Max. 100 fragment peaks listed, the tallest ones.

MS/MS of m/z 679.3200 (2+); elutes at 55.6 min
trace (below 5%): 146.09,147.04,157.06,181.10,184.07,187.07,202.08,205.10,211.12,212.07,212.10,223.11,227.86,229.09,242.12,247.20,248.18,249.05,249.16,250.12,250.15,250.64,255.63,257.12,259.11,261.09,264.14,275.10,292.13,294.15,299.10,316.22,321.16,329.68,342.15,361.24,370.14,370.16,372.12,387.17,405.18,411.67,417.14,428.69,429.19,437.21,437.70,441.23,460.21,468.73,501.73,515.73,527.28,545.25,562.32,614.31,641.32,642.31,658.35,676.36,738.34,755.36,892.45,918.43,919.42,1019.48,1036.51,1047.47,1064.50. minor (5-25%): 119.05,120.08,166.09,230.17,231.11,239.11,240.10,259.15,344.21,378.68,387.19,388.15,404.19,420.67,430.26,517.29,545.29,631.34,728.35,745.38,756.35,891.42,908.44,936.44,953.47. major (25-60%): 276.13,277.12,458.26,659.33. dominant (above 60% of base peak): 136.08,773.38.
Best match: (+229.16)-NNSNNYQQF, probability 99%
Formula: C55[13C]4H85N16[15N]O20; Bond coverage: 8 of 8; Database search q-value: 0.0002; Protein match: Isoform A of RNA-binding protein squid (sqd, Q08473-2); Organism: Drosophila melanogaster; Observed mass: 1356.625 Da; Order not fixed by the main ion series: none
Fragment ions: 120.08 (immonium F) | 136.08 (immonium Y) | 166.09 (y1+) | 184.07 (internal NS-H2O) | 202.08 (internal NS) | 229.09 (internal NN) | 230.17 (whole tag) | 257.12 (internal QQ) | 276.13 (y2-H2O+) | 277.12 (y2-NH3+) | 292.13 (internal YQ) | 294.15 (y2+) | 316.22 (a1+) | 344.21 (b1+) | 404.19 (y3-H2O+) | 405.18 (y3-NH3+) | 430.26 (a2+) | 441.23 (b2-NH3+) | 458.26 (b2+) | 517.29 (a3+) | 527.28 (b3-H2O+) | 545.29 (b3+) | 631.34 (a4+) | 641.32 (b4-H2O+) | 642.31 (b4-NH3+) | 659.33 (b4+) | 745.38 (a5+) | 755.36 (b5-H2O+) | 756.35 (b5-NH3+) | 773.38 (b5+) | 908.44 (a6+) | 918.43 (b6-H2O+) | 919.42 (b6-NH3+) | 936.44 (b6+) | 1036.51 (a7+) | 1047.47 (b7-NH3+) | 1064.50 (b7+)

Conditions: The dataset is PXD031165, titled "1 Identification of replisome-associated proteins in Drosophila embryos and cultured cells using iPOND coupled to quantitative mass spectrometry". The biological material was derived from Drosophila melanogaster. Recorded for this sample: extract: iPOND streptavidin pull-down of EdU-labelled nascent chromatin; multiplexed conditions: EdU pulse and thymidine chase replicates. Protein cleavage by trypsin. Fragmentation used: HCD.